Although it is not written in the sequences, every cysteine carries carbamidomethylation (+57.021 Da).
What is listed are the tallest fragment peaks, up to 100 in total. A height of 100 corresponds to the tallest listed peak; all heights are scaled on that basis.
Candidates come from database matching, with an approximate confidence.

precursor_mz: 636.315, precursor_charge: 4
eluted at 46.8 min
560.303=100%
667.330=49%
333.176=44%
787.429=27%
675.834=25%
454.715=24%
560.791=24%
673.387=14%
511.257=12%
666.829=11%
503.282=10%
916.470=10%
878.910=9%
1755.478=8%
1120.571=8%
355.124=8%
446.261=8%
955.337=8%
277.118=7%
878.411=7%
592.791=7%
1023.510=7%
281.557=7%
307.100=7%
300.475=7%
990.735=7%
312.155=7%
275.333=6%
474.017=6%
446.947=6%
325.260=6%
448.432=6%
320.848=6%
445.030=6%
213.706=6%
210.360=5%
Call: TNKPHESNIVETFEENLGGIGEK (0.99)
Modifications: none
Calculated mass: 2541.2347 Da
Bonds covered: 11 of 22
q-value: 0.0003
Species: Glycine max
Measured neutral mass: 2541.231 Da
Peak identities: y3 333.18, y4 446.26, y5 503.28, y6 560.30, y7 673.39, y8 787.43, y9 916.47, b8^2 454.72, b9^2 511.26, b10 1120.57, b10^2 560.79, b12^2 675.83, b15^2 878.41, b12-H2O^2 666.83, FE internal 277.12, b15^2 13C 878.91

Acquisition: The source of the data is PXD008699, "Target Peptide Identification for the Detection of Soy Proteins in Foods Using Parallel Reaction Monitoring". Sample species: Glycine max. The sample: material: seed (soy ingredient); extract: Tris-HCl urea DTT PVPP buffer, tryptic digest. Peptides were generated by digestion with trypsin. These are HCD spectra acquired on Q Exactive.